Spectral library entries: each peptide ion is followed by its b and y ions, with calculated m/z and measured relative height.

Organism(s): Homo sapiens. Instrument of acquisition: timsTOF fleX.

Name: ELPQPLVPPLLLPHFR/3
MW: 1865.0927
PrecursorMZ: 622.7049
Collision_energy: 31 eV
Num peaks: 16
335.20 38 y5++
468.25 45 b4
496.81 39 y8++
545.33 100 y9++
556.30 16 y4
594.87 34 y10++
669.38 30 y5
699.93 68 y12++
763.96 16 y13++
777.45 16 b7
782.47 53 y6
812.49 14 y14++
895.55 54 y7
992.60 21 y8
1089.66 42 y9
1188.73 22 y10

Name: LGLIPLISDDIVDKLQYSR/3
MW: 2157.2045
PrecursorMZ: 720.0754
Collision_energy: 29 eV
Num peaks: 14
284.20 36 b3
397.28 52 b4
553.27 35 y4
618.83 13 y10++
719.86 38 y12++
720.50 13 b7
776.40 40 y13++
832.95 47 y14++
881.47 100 y15++
909.48 31 y7
938.01 32 y16++
1008.55 36 y8
1023.07 60 y18++
1236.66 39 y10

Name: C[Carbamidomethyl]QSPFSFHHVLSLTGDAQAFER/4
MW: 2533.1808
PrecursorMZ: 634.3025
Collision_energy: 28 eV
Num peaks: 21
325.67 82 y5++
376.13 44 b3
447.21 43 y8++
451.23 72 y3
497.73 77 y9++
522.27 93 y4
554.28 83 y10++
564.74 30 b9++
614.27 100 b10++
620.25 28 b5
650.33 30 y5
670.81 39 b11++
714.33 64 b12++
721.36 54 y6
770.87 45 b13++
821.40 52 b14++
836.39 63 y7
893.41 43 y8
907.42 66 b16++
942.94 65 b17++
994.46 39 y9

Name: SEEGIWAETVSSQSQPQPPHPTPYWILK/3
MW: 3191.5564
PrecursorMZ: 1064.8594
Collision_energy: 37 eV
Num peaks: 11
516.23 91 b5
674.87 72 y11++
702.31 69 b6
787.43 69 y13++
1046.04 94 y18++
1095.57 76 y19++
1102.51 100 b10
1189.54 43 b11
1210.62 26 y21++
1246.13 79 y22++
1339.17 77 y23++

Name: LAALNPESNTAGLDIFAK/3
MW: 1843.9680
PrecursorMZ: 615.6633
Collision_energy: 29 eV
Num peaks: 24
353.71 37 y6++
365.22 38 y3
369.25 22 b4
468.26 36 y9++
478.30 13 y4
483.29 27 b5
580.35 17 b6
593.33 33 y5
681.85 41 y13++
706.41 25 y6
709.39 8 b7
738.87 24 y14++
763.43 100 y7
795.41 15 y15++
796.42 14 b8
830.93 38 y16++
834.47 37 y8
910.46 31 b9
935.52 51 y9
1011.51 20 b10
1049.56 27 y10
1136.59 10 y11
1139.57 28 b12
1362.69 7 y13

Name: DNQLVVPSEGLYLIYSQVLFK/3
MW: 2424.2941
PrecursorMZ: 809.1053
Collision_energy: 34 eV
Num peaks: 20
358.14 34 b3
407.27 59 y3
471.22 100 b4
499.29 52 y8++
506.33 6 y4
570.29 65 b5
634.39 6 y5
669.36 37 b6
721.42 53 y6
722.42 30 y12++
786.94 44 y13++
878.98 72 y15++
884.49 55 y7
928.51 34 y16++
978.05 46 y17++
997.57 53 y8
1039.51 29 b10
1152.59 29 b11
1273.72 52 y10
1315.65 19 b12

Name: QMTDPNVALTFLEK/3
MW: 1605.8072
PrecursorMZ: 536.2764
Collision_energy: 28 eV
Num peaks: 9
476.18 42 b4
573.23 50 b5
637.36 62 y5
687.28 84 b6
750.44 100 y6
786.35 33 b7
821.48 32 y7
857.38 18 b8
920.55 34 y8

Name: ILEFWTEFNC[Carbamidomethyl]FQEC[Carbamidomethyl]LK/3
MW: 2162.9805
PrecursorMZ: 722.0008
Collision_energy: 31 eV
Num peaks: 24
227.18 33 b2
260.20 45 y2
356.22 53 b3
420.23 100 y3
492.72 58 y7++
503.29 42 b4
549.27 36 y4
549.74 16 y8++
623.27 59 y9++
677.33 42 y5
689.37 52 b5
738.32 60 y11++
790.41 57 b6
824.40 44 y6
831.36 64 y12++
904.89 53 y13++
919.46 8 b7
969.41 50 y14++
984.43 68 y7
1066.52 31 b8
1098.47 40 y8
1180.57 32 b9
1245.54 26 y9
1340.60 8 b10

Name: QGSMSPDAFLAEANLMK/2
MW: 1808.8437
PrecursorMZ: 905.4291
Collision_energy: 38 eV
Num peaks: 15
391.24 56 y3
404.16 33 b4
491.19 46 b5
505.28 45 y4
576.32 45 y5
588.24 100 b6
705.36 26 y6
776.40 46 y7
889.48 10 y8
1034.46 57 b10
1036.55 76 y9
1222.61 73 y11
1234.54 77 b12
1319.67 14 y12
1406.70 10 y13